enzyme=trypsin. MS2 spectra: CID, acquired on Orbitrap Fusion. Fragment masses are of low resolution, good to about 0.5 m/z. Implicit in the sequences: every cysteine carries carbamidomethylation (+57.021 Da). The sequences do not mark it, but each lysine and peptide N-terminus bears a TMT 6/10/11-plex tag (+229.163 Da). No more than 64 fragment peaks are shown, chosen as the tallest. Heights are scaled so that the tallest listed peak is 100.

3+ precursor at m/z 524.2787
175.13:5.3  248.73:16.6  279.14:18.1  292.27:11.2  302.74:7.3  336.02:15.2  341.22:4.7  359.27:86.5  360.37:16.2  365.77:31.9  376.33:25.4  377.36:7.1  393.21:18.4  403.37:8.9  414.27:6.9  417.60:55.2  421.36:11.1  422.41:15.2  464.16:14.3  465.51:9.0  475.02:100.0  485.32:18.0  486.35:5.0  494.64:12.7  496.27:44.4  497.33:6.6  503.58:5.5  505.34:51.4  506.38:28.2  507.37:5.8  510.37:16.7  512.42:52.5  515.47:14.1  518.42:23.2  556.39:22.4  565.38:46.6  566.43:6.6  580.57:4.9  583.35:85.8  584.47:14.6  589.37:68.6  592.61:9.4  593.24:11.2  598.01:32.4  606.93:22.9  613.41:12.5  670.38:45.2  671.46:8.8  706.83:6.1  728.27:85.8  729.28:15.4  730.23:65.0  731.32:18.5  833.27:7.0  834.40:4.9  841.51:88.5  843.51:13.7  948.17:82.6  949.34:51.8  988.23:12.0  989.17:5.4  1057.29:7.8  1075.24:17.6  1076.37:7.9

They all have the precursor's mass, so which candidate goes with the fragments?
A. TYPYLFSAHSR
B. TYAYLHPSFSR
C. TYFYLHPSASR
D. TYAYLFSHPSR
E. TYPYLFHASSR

D fits best.

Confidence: high, 98%
Peaks accounted for:
175.13: y1
248.73: y4 2+
292.27: y5 2+
341.22: y3-H2O
359.27: y3
360.37: y3 isotope
365.77: y6 2+
421.36: b5 2+
422.41: y7 2+
496.27: y4
497.33: y4 isotope
518.42: parent-H2O 3+
565.38: b3
566.43: b3 isotope
583.35: y5
584.47: y5 isotope
598.01: b8-H2O 2+
606.93: b8 2+
728.27: b4
729.28: b4 isotope
841.51: b5
843.51: y7